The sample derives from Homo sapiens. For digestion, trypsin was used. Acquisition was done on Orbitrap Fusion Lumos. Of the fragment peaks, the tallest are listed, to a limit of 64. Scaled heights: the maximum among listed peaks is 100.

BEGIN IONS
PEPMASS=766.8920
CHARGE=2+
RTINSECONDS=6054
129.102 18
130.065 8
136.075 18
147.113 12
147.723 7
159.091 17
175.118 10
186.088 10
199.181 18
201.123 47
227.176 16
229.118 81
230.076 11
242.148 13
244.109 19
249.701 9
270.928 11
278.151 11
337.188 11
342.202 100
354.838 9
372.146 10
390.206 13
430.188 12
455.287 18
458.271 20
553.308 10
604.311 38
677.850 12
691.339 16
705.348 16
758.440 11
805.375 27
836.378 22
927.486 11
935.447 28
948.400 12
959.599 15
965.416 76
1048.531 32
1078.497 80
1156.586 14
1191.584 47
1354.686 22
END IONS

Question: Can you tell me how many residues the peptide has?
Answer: The peptide is 13 residues long.

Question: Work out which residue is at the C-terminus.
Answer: K, that is, lysine.

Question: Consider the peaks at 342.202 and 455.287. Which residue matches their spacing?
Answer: Difference 113.085, in line with leucine or isoleucine (L/I) (residue mass 113.084).

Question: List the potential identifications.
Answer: DLLLLC(cam)NSPC(cam)ISK [firm]

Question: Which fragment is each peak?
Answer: [(129.102, "y1-H2O+"), (147.113, "y1+"), (199.181, "int(LL-CO)"), (201.123, "a2+"), (227.176, "int(LL)"), (229.118, "b2+"), (342.202, "b3+"), (455.287, "b4+"), (604.311, "y5+"), (691.339, "y6+"), (805.375, "y7+"), (948.400, "y8-NH3+"), (965.416, "y8+"), (1078.497, "y9+"), (1191.584, "y10+")]

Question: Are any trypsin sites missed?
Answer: Missed cleavages: none.